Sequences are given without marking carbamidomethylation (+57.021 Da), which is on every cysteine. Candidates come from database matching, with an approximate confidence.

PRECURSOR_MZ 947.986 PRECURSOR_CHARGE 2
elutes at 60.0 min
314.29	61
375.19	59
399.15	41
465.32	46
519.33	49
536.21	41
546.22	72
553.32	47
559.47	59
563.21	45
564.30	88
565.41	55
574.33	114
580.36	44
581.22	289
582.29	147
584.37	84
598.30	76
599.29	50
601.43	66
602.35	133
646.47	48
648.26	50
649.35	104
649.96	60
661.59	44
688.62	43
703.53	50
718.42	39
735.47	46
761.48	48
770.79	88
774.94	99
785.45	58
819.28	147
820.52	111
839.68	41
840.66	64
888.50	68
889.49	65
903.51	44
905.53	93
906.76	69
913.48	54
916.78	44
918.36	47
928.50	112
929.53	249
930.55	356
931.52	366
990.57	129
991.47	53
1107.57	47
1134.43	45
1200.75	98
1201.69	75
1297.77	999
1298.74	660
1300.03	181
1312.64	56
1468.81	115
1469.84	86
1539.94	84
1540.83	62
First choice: AQGVAGNPPITDAELQSAR
Posterior probability: 90%
Elemental formula: C79H131N25O29; Theoretical neutral mass: 1893.9545 Da; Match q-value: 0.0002; Organism: Myxococcus xanthus; Neutral mass: 1893.957 Da; Residues whose order the peaks leave open: A1-V4, G6-N7, P9-I10, D12-A13, L15-R19
Peak identities: y5 at 574.33, y6 at 703.53, y8 at 889.49, y9 at 990.57, y11 at 1200.75, y12 at 1297.77, y12²⁺ at 649.35, y14 at 1468.81, y15 at 1539.94, y15²⁺ at 770.79, b7 at 598.30, b10 at 905.53, y15-H2O²⁺ at 761.48, b7-H2O at 580.36, b7-NH3 at 581.22, b10-NH3 at 888.50, b7-NH3 M+1 at 582.29, y9 M+1 at 991.47, y11 M+1 at 1201.69, y12 M+1 at 1298.74, y14 M+1 at 1469.84, y15 M+1 at 1540.83

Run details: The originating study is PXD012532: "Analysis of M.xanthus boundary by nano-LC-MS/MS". In terms of species, the sample is from Myxococcus xanthus DK 1622. Colony cells at interaction zone scraped from CTT agar, sonicated in PBS, reduced/alkylated, filter desalted, trypsin in-solution digest, ZipTip C18; nano-LC C18 (Reprosil) 120 min gradient, LTQ Orbitrap Velos Pro, DDA top10 CID. The sample: strain: DK1622; material: colony cells from interaction zone; medium: CTT agar (1.5%); pairing: wild type with wild type (non-boundary); genotype: wild type. Enzyme: trypsin. Instrument and fragmentation method: LTQ Orbitrap Velos, CID. Fragment m/z values are accurate only to about 0.5.